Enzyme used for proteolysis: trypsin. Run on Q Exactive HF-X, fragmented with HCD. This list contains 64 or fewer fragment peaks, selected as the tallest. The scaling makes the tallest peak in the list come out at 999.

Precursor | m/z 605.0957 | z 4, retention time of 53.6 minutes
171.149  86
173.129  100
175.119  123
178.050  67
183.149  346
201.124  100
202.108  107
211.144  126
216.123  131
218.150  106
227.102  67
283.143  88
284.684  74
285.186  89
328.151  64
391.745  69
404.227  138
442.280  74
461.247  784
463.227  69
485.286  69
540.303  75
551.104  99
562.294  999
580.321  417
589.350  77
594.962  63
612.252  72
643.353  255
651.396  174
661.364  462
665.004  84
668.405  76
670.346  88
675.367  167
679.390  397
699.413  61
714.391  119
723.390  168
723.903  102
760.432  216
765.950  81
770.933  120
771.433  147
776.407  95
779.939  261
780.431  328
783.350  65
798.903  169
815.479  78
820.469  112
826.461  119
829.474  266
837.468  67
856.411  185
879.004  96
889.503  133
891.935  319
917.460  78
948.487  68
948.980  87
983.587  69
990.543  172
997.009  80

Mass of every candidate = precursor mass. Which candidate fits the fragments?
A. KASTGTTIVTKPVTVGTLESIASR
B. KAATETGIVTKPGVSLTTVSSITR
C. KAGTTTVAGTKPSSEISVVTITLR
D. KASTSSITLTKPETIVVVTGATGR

Chosen: D (KASTSSITLTKPETIVVVTGATGR).

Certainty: 99%
Peak annotations:
173.13  int SI-CO
175.12  y(1)
201.12  int SI
227.10  int PE
328.15  int PET
404.23  y(4)
461.25  y(5)
540.30  int PETIV
562.29  y(6)
643.35  y(7)-H2O
661.36  y(7)
675.37  b(7)
714.39  b(14)-H2O++
723.39  b(14)++
760.43  y(8)
770.93  b(15)-H2O++
771.43  b(15)-NH3++
776.41  b(8)
779.94  b(15)++
820.47  b(16)-H2O++
829.47  b(16)++
879.00  b(17)++
889.50  b(9)
990.54  b(10)